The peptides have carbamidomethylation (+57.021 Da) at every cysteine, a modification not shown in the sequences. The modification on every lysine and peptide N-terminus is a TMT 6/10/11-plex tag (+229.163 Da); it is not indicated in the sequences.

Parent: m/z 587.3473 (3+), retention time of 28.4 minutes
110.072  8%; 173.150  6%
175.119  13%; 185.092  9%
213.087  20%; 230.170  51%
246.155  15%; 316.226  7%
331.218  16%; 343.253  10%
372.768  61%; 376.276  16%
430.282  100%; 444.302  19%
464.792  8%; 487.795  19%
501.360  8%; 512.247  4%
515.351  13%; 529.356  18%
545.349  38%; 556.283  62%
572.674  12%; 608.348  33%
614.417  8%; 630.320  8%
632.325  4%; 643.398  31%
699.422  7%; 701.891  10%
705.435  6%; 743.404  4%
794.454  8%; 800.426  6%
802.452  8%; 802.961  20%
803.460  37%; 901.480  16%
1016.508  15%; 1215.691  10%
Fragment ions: y_1 at 376.276, y_3^2 at 316.226, y_4^2 at 372.768, y_5^2 at 430.282, y_6^2 at 487.795, y_9 at 1215.691, y_9^2 at 608.348, b_1 at 331.218, b_2 at 444.302, b_3 at 545.349, b_5 at 699.422, b_7 at 901.480, b_8 at 1016.508, y_2-17 at 515.351, y_3-17 at 614.417, tag ion at 230.170
Match: TLTPGSN[+0.9840]DIVRK
Confidence in the match: 0.99
Modified residues: deamidation on N7 | Molecular formula: C71[13C]8H136N18[15N]2O24 | Calculated monoisotopic mass: 1759.0245 Da | Precursor mass error: -2.5 ppm | Matched intensity: 56% | Cleavages seen: 9 of 11 | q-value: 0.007 | From protein: Cryptocyanin (A0A0A6ZD98) | Residues: 537-548 | Observed mass: 1759.020 Da

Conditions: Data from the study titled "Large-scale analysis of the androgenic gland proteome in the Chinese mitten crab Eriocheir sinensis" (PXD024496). Species: Eriocheir sinensis. Recorded for this sample: material: androgenic gland. Cleavage enzyme: trypsin. Fragment spectra were generated by HCD and measured on Q Exactive HF.